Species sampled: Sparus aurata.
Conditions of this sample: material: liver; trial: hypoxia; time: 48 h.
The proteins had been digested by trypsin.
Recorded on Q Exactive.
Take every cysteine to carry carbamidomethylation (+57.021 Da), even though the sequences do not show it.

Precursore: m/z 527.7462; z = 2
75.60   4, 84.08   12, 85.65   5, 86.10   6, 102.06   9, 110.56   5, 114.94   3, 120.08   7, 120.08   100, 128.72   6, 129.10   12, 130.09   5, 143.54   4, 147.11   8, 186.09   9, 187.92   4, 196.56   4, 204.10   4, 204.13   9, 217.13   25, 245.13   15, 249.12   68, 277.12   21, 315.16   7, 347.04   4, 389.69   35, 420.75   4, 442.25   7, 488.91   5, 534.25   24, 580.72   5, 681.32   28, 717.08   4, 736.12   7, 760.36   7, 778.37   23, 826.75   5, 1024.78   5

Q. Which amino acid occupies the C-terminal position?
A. K (lysine).

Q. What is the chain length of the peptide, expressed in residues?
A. Number of residues: 9.

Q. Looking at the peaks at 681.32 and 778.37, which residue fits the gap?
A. The distance between the peaks is 97.05, which fits the residue mass of proline (P), 97.05.

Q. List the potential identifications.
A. FEPFSNEGK (secure, 99%)

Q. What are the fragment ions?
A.
- immonium K-NH3, 84.08
- immonium E, 102.06
- immonium F, 120.08
- y1-H2O, 129.10
- y1-NH3, 130.09
- y1, 147.11
- y2, 204.13
- internal PF-CO, 217.13
- internal PF, 245.13
- a2, 249.12
- b2, 277.12
- y3-H2O, 315.16
- y7(2+), 389.69
- y5, 534.25
- y6, 681.32
- y7-H2O, 760.36
- y7, 778.37

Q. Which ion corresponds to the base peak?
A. m/z 120.08 = immonium F; the immonium ion of phenylalanine.

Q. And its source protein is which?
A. Calreticulin (calr3b, A0A671YW03), residues 80 to 88 (other genes whose proteins hold it: 1).

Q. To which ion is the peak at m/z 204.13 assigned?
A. The identity of the m/z 204.13 peak is y2: the last 2 residues (GK), charge 1+.